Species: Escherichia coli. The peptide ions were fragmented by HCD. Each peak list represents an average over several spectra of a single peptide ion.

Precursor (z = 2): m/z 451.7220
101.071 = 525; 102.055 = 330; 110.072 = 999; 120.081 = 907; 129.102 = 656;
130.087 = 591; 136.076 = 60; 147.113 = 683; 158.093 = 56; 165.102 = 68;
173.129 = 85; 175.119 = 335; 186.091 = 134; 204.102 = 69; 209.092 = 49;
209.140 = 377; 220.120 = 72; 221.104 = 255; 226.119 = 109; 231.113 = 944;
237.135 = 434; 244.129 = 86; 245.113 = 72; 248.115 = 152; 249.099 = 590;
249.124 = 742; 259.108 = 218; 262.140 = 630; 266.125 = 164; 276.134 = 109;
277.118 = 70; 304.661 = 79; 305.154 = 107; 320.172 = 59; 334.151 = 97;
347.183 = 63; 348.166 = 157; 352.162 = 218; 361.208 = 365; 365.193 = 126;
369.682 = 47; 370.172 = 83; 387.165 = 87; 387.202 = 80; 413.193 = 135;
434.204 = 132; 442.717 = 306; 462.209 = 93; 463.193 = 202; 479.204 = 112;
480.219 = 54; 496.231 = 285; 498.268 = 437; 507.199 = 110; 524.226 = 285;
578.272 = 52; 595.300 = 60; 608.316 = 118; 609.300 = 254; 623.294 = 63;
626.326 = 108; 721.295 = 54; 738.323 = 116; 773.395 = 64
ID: EFQHVDK
Est. probability: 99%
Molecular formula: C40H59N11O13
Calculated monoisotopic mass: 901.4294 Da
From protein: Tryptophan biosynthesis protein TrpCF (trpC, P00909)
Residues the ladder does not order: none
Ion assignments: {"Imm-Q": 101.071, "a1": 102.055, "Imm-H": 110.072, "Imm-F": 120.081, "y1-18": 129.102, "y1-17": 130.087, "y1": 147.113, "internal HV-28": 209.140, "internal HV": 237.135, "y2-18": 244.129, "y2-17": 245.113, "a2": 249.124, "b2-18": 259.108, "y2": 262.140, "internal QH": 266.125, "internal FQ": 276.134, "b2": 277.118, "y5-18^2+": 304.661, "y5-17^2+": 305.154, "internal HVD": 352.162, "y3": 361.208, "internal QHV": 365.193, "b3-18": 387.165, "y6^2+": 387.202, "internal FQH": 413.193, "p-18^2+": 442.717, "internal QHVD": 480.219, "y4": 498.268, "b4-18": 524.226, "y5-18": 608.316, "y5-17": 609.300, "b5-18": 623.294, "y5": 626.326, "b6-18": 738.323, "y6": 773.395}